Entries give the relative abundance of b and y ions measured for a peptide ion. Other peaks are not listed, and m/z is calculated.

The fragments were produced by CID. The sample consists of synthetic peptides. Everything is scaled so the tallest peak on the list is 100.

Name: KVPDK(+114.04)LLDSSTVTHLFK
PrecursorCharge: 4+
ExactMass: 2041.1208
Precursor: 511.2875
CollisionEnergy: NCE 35
peakList:
- mz: 228.17
  intensity: 14
  label: "b2"
- mz: 272.67
  intensity: 2
  label: "y4²⁺"
- mz: 294.18
  intensity: 3
  label: "y2"
- mz: 323.19
  intensity: 2
  label: "y5²⁺"
- mz: 325.22
  intensity: 1
  label: "b3"
- mz: 341.70
  intensity: 3
  label: "b5²⁺"
- mz: 341.87
  intensity: 1
  label: "b8³⁺"
- mz: 372.72
  intensity: 2
  label: "y6²⁺"
- mz: 378.86
  intensity: 1
  label: "y10³⁺"
- mz: 398.24
  intensity: 14
  label: "b6²⁺"
- mz: 407.27
  intensity: 3
  label: "y3"
- mz: 416.56
  intensity: 8
  label: "y11³⁺"
- mz: 423.25
  intensity: 5
  label: "y7²⁺"
- mz: 440.25
  intensity: 20
  label: "b4"
- mz: 454.78
  intensity: 22
  label: "b7²⁺"
- mz: 466.76
  intensity: 11
  label: "y8²⁺"
- mz: 500.28
  intensity: 5
  label: "b13³⁺"
- mz: 534.97
  intensity: 18
  label: "y13³⁺"
- mz: 544.32
  intensity: 4
  label: "y4"
- mz: 545.96
  intensity: 2
  label: "b14³⁺"
- mz: 555.81
  intensity: 2
  label: "b9²⁺"
- mz: 567.79
  intensity: 79
  label: "y10²⁺"
- mz: 573.31
  intensity: 5
  label: "y14³⁺"
- mz: 599.33
  intensity: 7
  label: "b10²⁺"
- mz: 605.66
  intensity: 83
  label: "y15³⁺"
- mz: 624.34
  intensity: 100
  label: "y11²⁺"
- mz: 632.68
  intensity: 3
  label: "b16³⁺"
- mz: 638.68
  intensity: 22
  label: "y16³⁺"
- mz: 645.37
  intensity: 12
  label: "y5"
- mz: 649.85
  intensity: 2
  label: "b11²⁺"
- mz: 680.88
  intensity: 46
  label: "y12²⁺"
- mz: 682.39
  intensity: 13
  label: "b5"
- mz: 699.39
  intensity: 2
  label: "b12²⁺"
- mz: 744.44
  intensity: 4
  label: "y6"
- mz: 795.47
  intensity: 5
  label: "b6"
- mz: 845.49
  intensity: 3
  label: "y7"
- mz: 932.52
  intensity: 1
  label: "y8"

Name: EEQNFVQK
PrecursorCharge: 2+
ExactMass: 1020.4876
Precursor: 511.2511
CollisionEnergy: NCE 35
peakList:
- mz: 147.11
  intensity: 7
  label: "y1"
- mz: 259.09
  intensity: 6
  label: "b2"
- mz: 275.17
  intensity: 86
  label: "y2"
- mz: 374.24
  intensity: 100
  label: "y3"
- mz: 382.21
  intensity: 22
  label: "y6²⁺"
- mz: 387.15
  intensity: 5
  label: "b3"
- mz: 446.73
  intensity: 1
  label: "y7²⁺"
- mz: 501.19
  intensity: 13
  label: "b4"
- mz: 521.31
  intensity: 43
  label: "y4"
- mz: 635.35
  intensity: 39
  label: "y5"
- mz: 648.26
  intensity: 8
  label: "b5"
- mz: 747.33
  intensity: 13
  label: "b6"
- mz: 763.41
  intensity: 15
  label: "y6"
- mz: 875.39
  intensity: 8
  label: "b7"

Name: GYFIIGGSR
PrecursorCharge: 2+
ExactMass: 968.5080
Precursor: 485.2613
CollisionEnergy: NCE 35
peakList:
- mz: 175.12
  intensity: 3
  label: "y1"
- mz: 221.09
  intensity: 8
  label: "b2"
- mz: 245.14
  intensity: 1
  label: "y5²⁺"
- mz: 262.15
  intensity: 4
  label: "y2"
- mz: 319.17
  intensity: 22
  label: "y3"
- mz: 368.16
  intensity: 53
  label: "b3"
- mz: 375.22
  intensity: 16
  label: "y7²⁺"
- mz: 376.19
  intensity: 100
  label: "y4"
- mz: 456.75
  intensity: 2
  label: "y8²⁺"
- mz: 489.28
  intensity: 9
  label: "y5"
- mz: 594.33
  intensity: 59
  label: "b5"
- mz: 602.36
  intensity: 28
  label: "y6"
- mz: 651.35
  intensity: 17
  label: "b6"
- mz: 708.37
  intensity: 2
  label: "b7"
- mz: 749.43
  intensity: 22
  label: "y7"
- mz: 795.40
  intensity: 1
  label: "b8"

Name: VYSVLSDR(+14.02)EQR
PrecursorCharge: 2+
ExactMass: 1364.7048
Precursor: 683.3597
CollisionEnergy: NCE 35
peakList:
- mz: 263.14
  intensity: 7
  label: "b2"
- mz: 303.18
  intensity: 53
  label: "y2"
- mz: 350.17
  intensity: 9
  label: "b3"
- mz: 359.19
  intensity: 2
  label: "y5²⁺"
- mz: 402.70
  intensity: 8
  label: "y6²⁺"
- mz: 432.22
  intensity: 9
  label: "y3"
- mz: 449.24
  intensity: 3
  label: "b4"
- mz: 459.24
  intensity: 3
  label: "y7²⁺"
- mz: 467.75
  intensity: 2
  label: "b8²⁺"
- mz: 508.78
  intensity: 4
  label: "y8²⁺"
- mz: 532.27
  intensity: 2
  label: "b9²⁺"
- mz: 552.29
  intensity: 10
  label: "y9²⁺"
- mz: 562.32
  intensity: 18
  label: "b5"
- mz: 596.30
  intensity: 3
  label: "b10²⁺"
- mz: 602.34
  intensity: 63
  label: "y4"
- mz: 633.83
  intensity: 8
  label: "y10²⁺"
- mz: 649.36
  intensity: 1
  label: "b6"
- mz: 717.36
  intensity: 2
  label: "y5"
- mz: 764.38
  intensity: 13
  label: "b7"
- mz: 804.40
  intensity: 2
  label: "y6"
- mz: 917.48
  intensity: 2
  label: "y7"
- mz: 934.50
  intensity: 7
  label: "b8"
- mz: 1063.54
  intensity: 100
  label: "b9"
- mz: 1191.60
  intensity: 20
  label: "b10"

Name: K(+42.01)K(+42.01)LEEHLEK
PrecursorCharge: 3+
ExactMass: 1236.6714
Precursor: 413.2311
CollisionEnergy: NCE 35
peakList:
- mz: 147.11
  intensity: 27
  label: "y1"
- mz: 171.11
  intensity: 1
  label: "b2²⁺"
- mz: 263.65
  intensity: 11
  label: "y4²⁺"
- mz: 276.16
  intensity: 7
  label: "y2"
- mz: 292.18
  intensity: 1
  label: "b4²⁺"
- mz: 328.17
  intensity: 30
  label: "y5²⁺"
- mz: 341.22
  intensity: 28
  label: "b2"
- mz: 356.70
  intensity: 2
  label: "b5²⁺"
- mz: 389.24
  intensity: 27
  label: "y3"
- mz: 392.70
  intensity: 7
  label: "y6²⁺"
- mz: 425.23
  intensity: 32
  label: "b6²⁺"
- mz: 449.24
  intensity: 62
  label: "y7²⁺"
- mz: 454.30
  intensity: 16
  label: "b3"
- mz: 481.77
  intensity: 22
  label: "b7²⁺"
- mz: 526.30
  intensity: 10
  label: "y4"
- mz: 534.29
  intensity: 29
  label: "y8²⁺"
- mz: 546.29
  intensity: 100
  label: "b8²⁺"
- mz: 583.34
  intensity: 33
  label: "b4"
- mz: 655.34
  intensity: 16
  label: "y5"
- mz: 712.39
  intensity: 9
  label: "b5"
- mz: 784.38
  intensity: 4
  label: "y6"
- mz: 849.45
  intensity: 6
  label: "b6"

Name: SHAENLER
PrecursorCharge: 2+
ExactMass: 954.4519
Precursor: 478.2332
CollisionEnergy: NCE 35
peakList:
- mz: 175.12
  intensity: 6
  label: "y1"
- mz: 225.10
  intensity: 50
  label: "b2"
- mz: 296.14
  intensity: 10
  label: "b3"
- mz: 304.16
  intensity: 1
  label: "y2"
- mz: 417.25
  intensity: 3
  label: "y3"
- mz: 425.18
  intensity: 6
  label: "b4"
- mz: 434.72
  intensity: 26
  label: "y7²⁺"
- mz: 531.29
  intensity: 9
  label: "y4"
- mz: 539.22
  intensity: 2
  label: "b5"
- mz: 652.30
  intensity: 3
  label: "b6"
- mz: 660.33
  intensity: 23
  label: "y5"
- mz: 731.37
  intensity: 100
  label: "y6"
- mz: 781.35
  intensity: 6
  label: "b7"